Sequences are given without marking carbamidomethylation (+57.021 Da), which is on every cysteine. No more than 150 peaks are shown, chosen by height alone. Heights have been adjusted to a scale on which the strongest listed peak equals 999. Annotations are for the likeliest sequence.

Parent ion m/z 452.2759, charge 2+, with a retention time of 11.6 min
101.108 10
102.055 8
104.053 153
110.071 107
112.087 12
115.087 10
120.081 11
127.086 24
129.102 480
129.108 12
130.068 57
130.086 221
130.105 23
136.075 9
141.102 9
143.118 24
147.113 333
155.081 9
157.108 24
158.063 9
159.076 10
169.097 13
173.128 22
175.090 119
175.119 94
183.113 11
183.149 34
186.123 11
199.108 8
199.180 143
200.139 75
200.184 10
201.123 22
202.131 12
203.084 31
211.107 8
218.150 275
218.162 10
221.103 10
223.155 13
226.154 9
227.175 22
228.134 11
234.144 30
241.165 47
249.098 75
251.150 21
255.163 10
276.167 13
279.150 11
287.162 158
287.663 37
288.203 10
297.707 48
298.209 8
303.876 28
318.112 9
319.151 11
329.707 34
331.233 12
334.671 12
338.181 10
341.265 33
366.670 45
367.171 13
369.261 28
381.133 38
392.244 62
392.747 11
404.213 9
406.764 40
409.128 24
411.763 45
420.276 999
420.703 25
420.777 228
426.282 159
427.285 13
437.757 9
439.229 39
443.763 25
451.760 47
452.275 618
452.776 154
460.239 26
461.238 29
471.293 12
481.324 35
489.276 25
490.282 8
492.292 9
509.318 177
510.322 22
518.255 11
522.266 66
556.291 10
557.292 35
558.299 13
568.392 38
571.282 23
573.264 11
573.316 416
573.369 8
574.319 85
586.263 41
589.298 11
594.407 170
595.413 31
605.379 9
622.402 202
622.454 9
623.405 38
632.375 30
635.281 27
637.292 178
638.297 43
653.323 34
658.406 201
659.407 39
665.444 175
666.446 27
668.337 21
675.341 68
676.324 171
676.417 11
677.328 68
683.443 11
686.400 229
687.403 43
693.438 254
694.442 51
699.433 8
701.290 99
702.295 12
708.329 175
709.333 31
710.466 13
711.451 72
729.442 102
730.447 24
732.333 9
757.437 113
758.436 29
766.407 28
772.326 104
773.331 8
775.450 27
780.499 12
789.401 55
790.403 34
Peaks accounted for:
101.11	imm K
104.05	imm M
112.09	imm R-NH3
129.10	y(1)-H2O
130.09	y(1)-NH3
147.11	y(1)
200.14	y(2)-H2O
201.12	y(2)-NH3
218.15	y(2)
287.16	b(5) 2+
287.66	b(5) 2+ isotope
331.23	y(3)
341.27	a(3)
369.26	b(3)
420.28	precursor-CH4SO 2+
420.78	precursor-CH4SO 2+ isotope
426.28	b(4)
427.29	b(4) isotope
443.76	precursor-NH3 2+
452.28	precursor 2+
452.78	precursor 2+ isotope
461.24	y(4)-NH3
471.29	y(5)-CH4SO
509.32	b(5)-CH4SO
510.32	b(5)-CH4SO isotope
556.29	b(5)-NH3
573.32	b(5)
574.32	b(5) isotope
622.40	b(6)-CH4SO
623.41	b(6)-CH4SO isotope
658.41	a(6)
659.41	a(6) isotope
683.44	y(7)-CH4SO
686.40	b(6)
687.40	b(6) isotope
693.44	b(7)-CH4SO
694.44	b(7)-CH4SO isotope
729.44	a(7)
730.45	a(7) isotope
757.44	b(7)
758.44	b(7) isotope
Best hit: RIVGM(+15.99)IAK
Chance of being right: 99%
PTMs: oxidation on M5; Calculated mass: 902.5372 Da; Precursor mass error: +0.1 ppm; Explained intensity: 61%; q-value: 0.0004; Source protein: AP-3 complex subunit beta-1 (AP3B1, O00203); Protein positions: 65-72; Measured neutral mass: 902.537 Da; Order taken from the database: R1-V3

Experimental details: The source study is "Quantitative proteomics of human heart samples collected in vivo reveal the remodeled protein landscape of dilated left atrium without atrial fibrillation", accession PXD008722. This sample is of Homo sapiens origin. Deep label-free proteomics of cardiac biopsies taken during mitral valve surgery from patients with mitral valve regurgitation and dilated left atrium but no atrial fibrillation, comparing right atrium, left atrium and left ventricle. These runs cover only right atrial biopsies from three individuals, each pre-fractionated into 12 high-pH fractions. Experimental condition: material: right atrium biopsy; clinical group: mitral valve regurgitation; fraction: 12. Proteolysis was carried out with trypsin. Setup: Q Exactive, HCD.